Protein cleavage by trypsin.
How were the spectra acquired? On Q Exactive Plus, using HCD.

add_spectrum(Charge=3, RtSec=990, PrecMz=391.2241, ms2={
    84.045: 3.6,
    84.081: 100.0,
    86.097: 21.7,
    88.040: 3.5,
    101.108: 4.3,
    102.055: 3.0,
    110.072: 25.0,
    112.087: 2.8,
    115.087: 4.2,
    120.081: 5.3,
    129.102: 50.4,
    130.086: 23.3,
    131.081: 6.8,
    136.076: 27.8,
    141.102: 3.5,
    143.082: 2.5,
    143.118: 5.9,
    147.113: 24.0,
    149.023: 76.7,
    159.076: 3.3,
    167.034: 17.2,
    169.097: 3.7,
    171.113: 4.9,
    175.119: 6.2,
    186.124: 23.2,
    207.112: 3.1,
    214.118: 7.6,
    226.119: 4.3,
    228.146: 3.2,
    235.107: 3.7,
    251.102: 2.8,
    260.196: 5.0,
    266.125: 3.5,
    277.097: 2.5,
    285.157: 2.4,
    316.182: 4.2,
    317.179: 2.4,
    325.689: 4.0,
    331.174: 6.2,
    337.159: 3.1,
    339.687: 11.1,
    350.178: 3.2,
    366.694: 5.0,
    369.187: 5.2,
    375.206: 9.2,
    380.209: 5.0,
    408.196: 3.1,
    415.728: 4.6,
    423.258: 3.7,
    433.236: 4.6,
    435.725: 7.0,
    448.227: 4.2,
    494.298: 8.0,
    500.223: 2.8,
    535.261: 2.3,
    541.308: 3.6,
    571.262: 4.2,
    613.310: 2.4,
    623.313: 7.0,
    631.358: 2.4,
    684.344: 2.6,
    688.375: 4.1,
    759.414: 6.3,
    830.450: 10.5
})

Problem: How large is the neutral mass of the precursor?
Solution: A neutral mass of 1170.650 Da follows from (m/z − 1.00728) × 3.

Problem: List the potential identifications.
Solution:
#1 KNVAAGHAYIK - confident

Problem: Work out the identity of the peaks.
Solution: 84.081 = immonium K-NH3 | 86.097 = immonium L/I | 101.108 = a1 | 110.072 = immonium H | 129.102 = y1-H2O | 130.086 = y1-NH3 | 136.076 = immonium Y | 147.113 = y1 | 226.119 = b2-NH3 | 260.196 = y2 | 266.125 = internal-AGH | 285.157 = internal-NVA | 316.182 = y5++ | 331.174 = b7-NH3++ | 337.159 = internal-AAGH | 339.687 = b7++ | 366.694 = b8-NH3++ | 375.206 = b8++ | 380.209 = y7++ | 415.728 = y8++ | 423.258 = y3 | 448.227 = b9-NH3++ | 494.298 = y4 | 541.308 = b6 | 631.358 = y5 | 688.375 = y6 | 759.414 = y7 | 830.450 = y8

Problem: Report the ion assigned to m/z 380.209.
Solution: Ion: y7++. m/z: 380.209. Corresponds to the last 7 residues (AGHAYIK), charge 2+.

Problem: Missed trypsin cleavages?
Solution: The sequence shows 1: after K1.

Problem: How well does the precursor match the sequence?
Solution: By calculation the m/z is 391.2243, which means an error of -0.4 ppm.